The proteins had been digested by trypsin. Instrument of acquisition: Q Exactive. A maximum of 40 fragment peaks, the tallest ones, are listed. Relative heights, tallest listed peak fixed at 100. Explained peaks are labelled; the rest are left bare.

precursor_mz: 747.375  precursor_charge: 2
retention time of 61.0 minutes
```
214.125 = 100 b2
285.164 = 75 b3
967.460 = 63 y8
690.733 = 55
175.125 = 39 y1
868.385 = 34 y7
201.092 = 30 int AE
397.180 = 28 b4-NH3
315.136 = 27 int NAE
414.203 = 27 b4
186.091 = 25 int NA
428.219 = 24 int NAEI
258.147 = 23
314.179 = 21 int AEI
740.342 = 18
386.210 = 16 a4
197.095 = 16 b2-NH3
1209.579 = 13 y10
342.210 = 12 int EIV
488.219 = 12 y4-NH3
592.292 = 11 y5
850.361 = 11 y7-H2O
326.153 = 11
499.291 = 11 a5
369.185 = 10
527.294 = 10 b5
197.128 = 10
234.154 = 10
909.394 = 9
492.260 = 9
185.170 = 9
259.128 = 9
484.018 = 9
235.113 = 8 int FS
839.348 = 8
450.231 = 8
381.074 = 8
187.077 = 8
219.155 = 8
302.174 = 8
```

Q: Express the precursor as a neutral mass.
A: It is 1492.735 Da, since (m/z − 1.00728) × 2 gives that value.

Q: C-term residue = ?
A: Residue: arginine (R).

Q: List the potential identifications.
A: VNAEIVEFSNTDR (99%)

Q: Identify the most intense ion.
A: That's b2 at m/z 214.125, in other words the first 2 residues (VN), charge 1+.

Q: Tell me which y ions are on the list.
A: y1, y5, y7, y8 and y10.

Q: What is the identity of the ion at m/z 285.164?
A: m/z 285.164: b3, the first 3 residues (VNA), charge 1+.